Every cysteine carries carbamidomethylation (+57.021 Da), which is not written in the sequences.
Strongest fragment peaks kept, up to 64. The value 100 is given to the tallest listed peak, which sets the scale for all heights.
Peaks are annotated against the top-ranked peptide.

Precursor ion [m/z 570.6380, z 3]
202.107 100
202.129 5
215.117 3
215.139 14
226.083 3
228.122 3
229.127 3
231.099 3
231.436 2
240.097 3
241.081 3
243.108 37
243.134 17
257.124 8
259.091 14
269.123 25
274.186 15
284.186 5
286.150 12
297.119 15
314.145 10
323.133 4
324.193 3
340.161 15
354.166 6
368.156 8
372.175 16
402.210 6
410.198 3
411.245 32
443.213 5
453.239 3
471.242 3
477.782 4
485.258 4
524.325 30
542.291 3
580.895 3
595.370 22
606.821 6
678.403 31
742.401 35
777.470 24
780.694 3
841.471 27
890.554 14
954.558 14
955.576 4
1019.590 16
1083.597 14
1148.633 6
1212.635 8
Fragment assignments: 215.117 is a3; 215.139 is internal LE-CO; 226.083 is b3-NH3; 231.099 is internal EE-CO; 241.081 is internal EE-H2O; 243.108 is b3; 243.134 is internal LE; 257.124 is internal NAA; 259.091 is internal EE; 274.186 is y2; 286.150 is a4; 297.119 is b4-NH3; 314.145 is b4; 354.166 is internal LEE-H2O; 368.156 is b5-NH3; 372.175 is internal LEE; 411.245 is y3; 443.213 is internal ALEE; 471.242 is internal EELV; 477.782 is y8 2+; 485.258 is internal LEEL; 524.325 is y4; 595.370 is y5; 606.821 is y10 2+; 678.403 is y6-CH4SO; 742.401 is y6; 777.470 is y7-CH4SO; 841.471 is y7; 890.554 is y8-CH4SO; 954.558 is y8; 1083.597 is y9; 1148.633 is y10-CH4SO; 1212.635 is y10
Call: AGNAALEELVM[+15.9949]ALHVR
Match probability: 0.99
Modified residues: oxidation on M11
Elemental formula: C73H124N22O23S
Theoretical neutral mass: 1708.8930 Da
Error: -0.5 ppm
Matched intensity: 69%
Bonds covered: 11 of 15
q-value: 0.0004
Neutral mass: 1708.892 Da
Order taken from the database: A1-N3, A5-L6, V15-R16

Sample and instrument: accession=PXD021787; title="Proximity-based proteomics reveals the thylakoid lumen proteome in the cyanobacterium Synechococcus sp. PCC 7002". Organisms in this study: Synechococcus sp. and Picosynechococcus sp. PCC 7002. APEX2 proximity labelling was used to map the thylakoid lumen proteome of the cyanobacterium Synechococcus sp. PCC 7002. Biotinylated proteins from cells expressing lumen-targeted PsbU-APEX2 were compared with those from cells expressing cytoplasmic GFP-APEX2 (two independent samples each) by label-free proteomics. Experimental condition: strain: PCC 7002; material: cells; medium: A+ medium, 37 °C, continuous light; treatment: biotin-phenol 2.5 mM 30 min then H2O2 10 mM 1 min (APEX2 labelling); extract: streptavidin enrichment of biotinylated proteins, on-bead trypsin digest. Proteins were proteolysed with trypsin. MS/MS acquired on Q Exactive HF-X. The software merged each recognised isotope cluster into one peak at charge 1.